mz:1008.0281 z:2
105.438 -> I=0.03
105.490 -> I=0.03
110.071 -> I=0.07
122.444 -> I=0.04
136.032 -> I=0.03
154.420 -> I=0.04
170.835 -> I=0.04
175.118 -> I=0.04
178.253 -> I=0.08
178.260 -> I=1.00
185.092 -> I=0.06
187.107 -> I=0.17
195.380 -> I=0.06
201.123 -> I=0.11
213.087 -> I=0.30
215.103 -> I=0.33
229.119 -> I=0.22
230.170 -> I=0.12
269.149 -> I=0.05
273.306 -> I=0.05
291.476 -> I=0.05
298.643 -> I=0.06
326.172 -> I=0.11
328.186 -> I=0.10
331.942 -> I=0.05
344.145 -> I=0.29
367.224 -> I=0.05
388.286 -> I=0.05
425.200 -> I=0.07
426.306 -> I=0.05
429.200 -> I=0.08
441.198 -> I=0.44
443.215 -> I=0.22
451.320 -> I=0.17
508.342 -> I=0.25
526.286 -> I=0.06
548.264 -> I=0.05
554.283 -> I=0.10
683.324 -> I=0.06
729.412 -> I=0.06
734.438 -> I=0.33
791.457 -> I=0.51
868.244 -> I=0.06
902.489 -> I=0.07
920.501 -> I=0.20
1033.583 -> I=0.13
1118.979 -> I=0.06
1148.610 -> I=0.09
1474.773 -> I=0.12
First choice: VDIDVPDLDIEGPEGK[TMTpro], high, 99%
Formula: C82[13C]7H144N18[15N]2O32
Calculated mass: 2014.0431 Da
Bond coverage: 10 of 15
Protein match: AHNAK nucleoprotein (Ahnak, E9Q616)
Location: 1860-1875
Matched peaks: 187.107 (a2), 215.103 (b2), 326.172 (int. PDL), 328.186 (b3), 344.145 (int. DID), 425.200 (b4-H2O), 441.198 (int. PDLD), 443.215 (b4), 451.320 (y1), 508.342 (y2), 554.283 (int. PDLDI), 683.324 (int. PDLDIE), 734.438 (y4), 791.457 (y5), 902.489 (y6-H2O), 920.501 (y6), 1033.583 (y7), 1148.610 (y8)

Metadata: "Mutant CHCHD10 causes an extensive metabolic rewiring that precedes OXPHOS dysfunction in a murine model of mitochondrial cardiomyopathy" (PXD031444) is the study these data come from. Species sampled: Mus musculus. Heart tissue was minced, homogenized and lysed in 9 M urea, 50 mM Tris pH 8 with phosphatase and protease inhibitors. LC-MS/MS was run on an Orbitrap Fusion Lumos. The peptides come from proteins digested with trypsin. Peptides were fragmented with HCD and the spectra were recorded on Orbitrap Fusion Lumos.